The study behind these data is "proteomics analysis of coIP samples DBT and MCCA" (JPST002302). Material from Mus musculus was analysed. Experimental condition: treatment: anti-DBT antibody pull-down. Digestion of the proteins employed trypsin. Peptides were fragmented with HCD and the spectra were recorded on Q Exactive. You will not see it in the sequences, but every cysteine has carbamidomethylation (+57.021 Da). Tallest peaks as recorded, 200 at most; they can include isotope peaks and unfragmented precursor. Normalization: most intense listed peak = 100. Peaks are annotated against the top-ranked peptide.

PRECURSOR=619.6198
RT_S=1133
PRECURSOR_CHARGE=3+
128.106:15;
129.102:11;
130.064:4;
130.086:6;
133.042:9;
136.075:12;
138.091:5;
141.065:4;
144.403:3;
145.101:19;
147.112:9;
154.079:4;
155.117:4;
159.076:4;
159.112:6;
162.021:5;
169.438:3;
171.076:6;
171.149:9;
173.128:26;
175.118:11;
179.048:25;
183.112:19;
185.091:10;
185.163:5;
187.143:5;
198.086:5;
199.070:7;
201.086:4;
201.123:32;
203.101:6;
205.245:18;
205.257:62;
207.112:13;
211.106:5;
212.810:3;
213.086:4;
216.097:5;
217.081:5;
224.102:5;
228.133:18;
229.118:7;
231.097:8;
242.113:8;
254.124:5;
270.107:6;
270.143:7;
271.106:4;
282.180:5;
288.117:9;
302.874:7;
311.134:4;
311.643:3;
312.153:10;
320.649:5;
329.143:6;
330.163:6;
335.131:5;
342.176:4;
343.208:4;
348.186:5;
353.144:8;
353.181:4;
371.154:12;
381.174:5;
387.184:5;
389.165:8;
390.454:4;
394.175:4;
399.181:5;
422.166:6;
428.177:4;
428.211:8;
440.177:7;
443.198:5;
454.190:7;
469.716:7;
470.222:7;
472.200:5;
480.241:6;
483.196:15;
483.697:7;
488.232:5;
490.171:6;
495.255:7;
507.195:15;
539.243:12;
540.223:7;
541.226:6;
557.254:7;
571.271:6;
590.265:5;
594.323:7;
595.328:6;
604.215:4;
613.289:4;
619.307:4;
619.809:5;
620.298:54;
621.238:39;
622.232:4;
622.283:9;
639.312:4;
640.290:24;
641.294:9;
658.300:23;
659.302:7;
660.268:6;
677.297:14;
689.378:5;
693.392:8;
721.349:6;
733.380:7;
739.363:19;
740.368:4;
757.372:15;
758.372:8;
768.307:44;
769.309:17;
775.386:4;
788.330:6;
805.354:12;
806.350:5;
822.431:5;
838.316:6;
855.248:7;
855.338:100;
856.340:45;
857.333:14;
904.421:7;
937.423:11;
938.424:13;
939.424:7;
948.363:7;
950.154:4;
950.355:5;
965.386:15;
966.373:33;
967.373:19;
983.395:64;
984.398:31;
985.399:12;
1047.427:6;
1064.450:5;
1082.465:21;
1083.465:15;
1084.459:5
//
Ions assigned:
y1	179.048
y4	507.195
y5	621.238
y6	768.307
y7	855.338
y8	983.395
y9	1082.465
b2	201.123
b3	330.163
b4	387.184
b5	488.232
b8	775.386
y4-NH3	490.171
y5-NH3	604.215
y7-NH3	838.316
y8-H2O	965.386
y8-NH3	966.373
y8-H2O++	483.196
y9-H2O	1064.450
b2-H2O	183.112
b3-H2O	312.153
b5-H2O	470.222
b6-H2O	571.271
b7-H2O	658.300
b8-H2O	757.372
a2	173.128
internal-GT-H2O	141.065
internal-GT	159.076
internal-TT-H2O	185.091
internal-QS-H2O	198.086
internal-TT	203.101
internal-TQ[+0.9840]-H2O	213.086
internal-QS	216.097
internal-VQ	228.133
internal-TQ[+0.9840]	231.097
internal-TQ[+0.9840]G-H2O	270.107
internal-TQ[+0.9840]G	288.117
internal-TQ[+0.9840]GT	389.165
internal-NRGD	443.198
immonium C(cam)	133.042
y8-H2O++ 13C	483.697
b7-H2O 13C	659.302
b8-H2O 13C	758.372
y6 13C	769.309
y7 13C	856.340
y8-NH3 13C	967.373
y8 13C	984.398
y8 13C2	985.399
y9 13C	1083.465
y9 13C2	1084.459
Top candidate: VTQ[+0.9840]GTTSVVQSFNRGDC
Reliability: high, 99%
PTMs: deamidation on Q3; Molecular formula: C75H121N23O30S; Precursor mass error: +0.3 ppm; Explained intensity: 51%; Bonds covered: 11 of 16; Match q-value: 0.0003; Observed mass: 1855.838 Da